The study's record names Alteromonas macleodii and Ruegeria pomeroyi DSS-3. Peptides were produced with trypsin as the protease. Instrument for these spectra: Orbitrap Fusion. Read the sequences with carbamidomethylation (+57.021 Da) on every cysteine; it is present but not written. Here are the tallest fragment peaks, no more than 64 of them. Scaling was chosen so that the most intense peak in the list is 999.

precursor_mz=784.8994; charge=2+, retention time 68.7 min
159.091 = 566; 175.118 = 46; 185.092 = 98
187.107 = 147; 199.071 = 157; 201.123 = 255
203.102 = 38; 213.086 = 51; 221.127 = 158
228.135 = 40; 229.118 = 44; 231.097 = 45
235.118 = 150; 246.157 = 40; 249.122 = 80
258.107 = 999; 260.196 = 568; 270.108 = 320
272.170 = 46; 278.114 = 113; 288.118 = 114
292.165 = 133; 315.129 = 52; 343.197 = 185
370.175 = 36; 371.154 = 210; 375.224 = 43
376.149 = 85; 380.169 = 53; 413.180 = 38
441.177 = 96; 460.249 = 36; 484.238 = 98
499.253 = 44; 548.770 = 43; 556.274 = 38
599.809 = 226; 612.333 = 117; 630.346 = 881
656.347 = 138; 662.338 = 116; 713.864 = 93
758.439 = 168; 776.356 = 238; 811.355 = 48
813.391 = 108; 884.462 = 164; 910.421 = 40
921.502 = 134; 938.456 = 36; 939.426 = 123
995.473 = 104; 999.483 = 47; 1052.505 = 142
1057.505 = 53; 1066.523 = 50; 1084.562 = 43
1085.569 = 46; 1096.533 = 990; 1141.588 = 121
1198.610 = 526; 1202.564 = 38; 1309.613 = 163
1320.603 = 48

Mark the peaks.
185.092 → internal PS
201.123 → internal DI-CO
228.135 → internal IGG
229.118 → internal DI
258.107 → b3
260.196 → y2
278.114 → internal GGY
292.165 → internal YK
371.154 → internal PSAD
375.224 → y3
441.177 → internal GGYY
484.238 → internal PSADL
599.809 → y11^2+
612.333 → y6-H2O
630.346 → y6
656.347 → y12^2+
713.864 → y13^2+
758.439 → y7
811.355 → b8
921.502 → y8
1084.562 → y9
1085.569 → y9 isotope
1141.588 → y10
1198.610 → y11
1309.613 → b13

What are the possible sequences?
  AADIGGYYKPSADLK, near certain, 99%
Likely also present: DTAWPDATRPGQSPA/2 at m/z 785.37, with y2 187.107, b3 288.118, y6 556.274, y9 884.462, y10 999.483, y11 1096.533